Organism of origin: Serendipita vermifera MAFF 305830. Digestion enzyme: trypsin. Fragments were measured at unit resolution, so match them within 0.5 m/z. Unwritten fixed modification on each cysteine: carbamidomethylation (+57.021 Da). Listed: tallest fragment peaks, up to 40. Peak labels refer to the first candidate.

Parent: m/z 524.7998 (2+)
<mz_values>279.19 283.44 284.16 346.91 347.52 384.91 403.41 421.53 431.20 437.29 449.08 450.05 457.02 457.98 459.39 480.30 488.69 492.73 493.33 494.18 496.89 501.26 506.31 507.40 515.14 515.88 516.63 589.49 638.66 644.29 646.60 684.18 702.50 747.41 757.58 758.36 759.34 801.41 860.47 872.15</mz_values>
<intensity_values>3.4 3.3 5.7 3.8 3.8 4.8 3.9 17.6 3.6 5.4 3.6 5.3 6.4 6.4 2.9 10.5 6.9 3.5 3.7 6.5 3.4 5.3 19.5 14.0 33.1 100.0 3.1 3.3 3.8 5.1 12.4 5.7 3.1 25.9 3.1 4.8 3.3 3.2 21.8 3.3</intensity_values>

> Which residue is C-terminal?
K, lysine.

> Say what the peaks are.
m/z 515.88: precursor-H2O++
m/z 747.41: y7
m/z 860.47: y8
m/z 646.60: y6
m/z 284.16: b3-H2O
m/z 403.41: b4
m/z 589.49: b6
m/z 801.41: b8
m/z 702.50: b7

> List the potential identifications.
STLTDALVTK
How sure: very strong

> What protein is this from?
Elongation factor 2 (M408DRAFT_287942, A0A0C3BEQ3), residues 33 to 42.

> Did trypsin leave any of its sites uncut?
Zero missed sites.

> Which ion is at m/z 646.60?
That's y6 at m/z 646.60, in other words the last 6 residues (DALVTK), charge 1+.

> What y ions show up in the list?
y6, y7 and y8.